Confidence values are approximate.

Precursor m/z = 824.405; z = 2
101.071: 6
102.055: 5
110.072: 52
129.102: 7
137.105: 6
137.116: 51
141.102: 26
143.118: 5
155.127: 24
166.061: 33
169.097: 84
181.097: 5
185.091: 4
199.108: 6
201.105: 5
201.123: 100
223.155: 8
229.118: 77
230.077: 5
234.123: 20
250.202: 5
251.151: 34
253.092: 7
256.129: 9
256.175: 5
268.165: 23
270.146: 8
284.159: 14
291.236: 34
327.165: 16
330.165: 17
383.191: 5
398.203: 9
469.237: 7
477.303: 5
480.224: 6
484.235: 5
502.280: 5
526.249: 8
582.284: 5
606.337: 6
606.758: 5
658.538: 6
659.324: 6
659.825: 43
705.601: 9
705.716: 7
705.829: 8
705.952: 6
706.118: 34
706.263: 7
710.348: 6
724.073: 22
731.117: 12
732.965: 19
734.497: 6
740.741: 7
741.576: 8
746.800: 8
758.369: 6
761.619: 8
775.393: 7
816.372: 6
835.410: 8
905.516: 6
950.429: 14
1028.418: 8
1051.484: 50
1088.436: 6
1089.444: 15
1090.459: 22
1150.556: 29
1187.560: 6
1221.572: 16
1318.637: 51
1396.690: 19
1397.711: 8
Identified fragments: 102.055 Imm-E, 137.116 y1-H2O, 155.127 y1, 201.123 a2, 229.118 b2, 268.165 internal-PAV, 270.146 internal-TPA, 291.236 y2, 330.165 b3, 477.303 y4, 526.249 y9^2, 606.337 y5, 659.825 y12^2, 710.348 y13^2, 835.410 y7, 950.429 y8, 1051.484 y9, 1150.556 y10, 1318.637 y12
Top candidate: DLTPAVTDNDEADK[Label:13C(6)15N(2)]K[Label:13C(6)15N(2)] - 99%
Modified residues: a heavy SILAC label on K14 and a heavy SILAC label on K15
Calculated monoisotopic mass: 1646.7970 Da
Bond coverage: 10 of 14
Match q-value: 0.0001
Measured neutral mass: 1646.795 Da

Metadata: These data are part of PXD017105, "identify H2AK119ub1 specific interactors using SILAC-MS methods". The sample originates from Homo sapiens. Recorded for this sample: strain: HEK293T; material: nuclear extract pull-down; extract: mononucleosome pull-down, in-gel digest; bait: H2AK119ub1 mononucleosome and unmodified H2A mononucleosome mixed. Digestion of the proteins employed trypsin. Which instrument and fragmentation? Q Exactive and HCD.